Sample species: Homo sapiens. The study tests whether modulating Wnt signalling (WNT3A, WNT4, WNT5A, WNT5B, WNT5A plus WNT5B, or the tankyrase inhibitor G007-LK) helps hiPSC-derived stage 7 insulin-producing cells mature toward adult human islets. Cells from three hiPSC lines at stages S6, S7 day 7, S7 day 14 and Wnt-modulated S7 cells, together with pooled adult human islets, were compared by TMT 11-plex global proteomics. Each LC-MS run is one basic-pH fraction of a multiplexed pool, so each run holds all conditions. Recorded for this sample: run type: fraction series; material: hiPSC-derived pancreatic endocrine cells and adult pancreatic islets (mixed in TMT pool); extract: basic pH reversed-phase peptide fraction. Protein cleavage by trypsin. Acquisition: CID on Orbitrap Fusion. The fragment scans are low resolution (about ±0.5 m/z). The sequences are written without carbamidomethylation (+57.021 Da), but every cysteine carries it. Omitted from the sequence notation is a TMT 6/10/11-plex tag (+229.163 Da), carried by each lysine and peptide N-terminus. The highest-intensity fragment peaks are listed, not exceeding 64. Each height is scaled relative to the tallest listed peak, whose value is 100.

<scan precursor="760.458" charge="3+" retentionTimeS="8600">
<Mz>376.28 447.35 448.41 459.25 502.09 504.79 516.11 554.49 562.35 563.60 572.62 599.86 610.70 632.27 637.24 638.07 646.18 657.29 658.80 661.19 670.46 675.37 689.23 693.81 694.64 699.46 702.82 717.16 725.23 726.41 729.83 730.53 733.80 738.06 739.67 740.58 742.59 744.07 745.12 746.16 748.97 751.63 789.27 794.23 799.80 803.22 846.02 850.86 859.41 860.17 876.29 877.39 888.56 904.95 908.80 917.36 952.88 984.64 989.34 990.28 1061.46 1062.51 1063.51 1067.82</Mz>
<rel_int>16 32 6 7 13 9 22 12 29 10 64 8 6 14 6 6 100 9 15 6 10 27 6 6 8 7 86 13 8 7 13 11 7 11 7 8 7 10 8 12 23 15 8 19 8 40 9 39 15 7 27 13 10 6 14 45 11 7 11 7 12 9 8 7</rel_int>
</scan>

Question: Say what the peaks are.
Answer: 376.28 -> y1 +K; 447.35 -> y2 +A; 562.35 -> y3 +D; 675.37 -> y4 +L; 459.25 -> b4++; 572.62 -> b6++ +IL; 646.18 -> b7++ +F; 702.82 -> b8++ +L; 803.22 -> b10++ +NS; 917.36 -> b12++ +LD; 699.46 -> b2-NH3; 859.41 -> y6-NH3 or b11++; 448.41 -> y2 isotope

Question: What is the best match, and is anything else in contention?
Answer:
  EKNSILFLNSLDAK - 99%

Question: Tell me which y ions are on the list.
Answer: y1, y2, y3 and y4.

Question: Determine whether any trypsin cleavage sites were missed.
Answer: 1, namely after K2.

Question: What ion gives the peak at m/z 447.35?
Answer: m/z 447.35 is assigned as y2, that is, the last 2 residues (AK), charge 1+.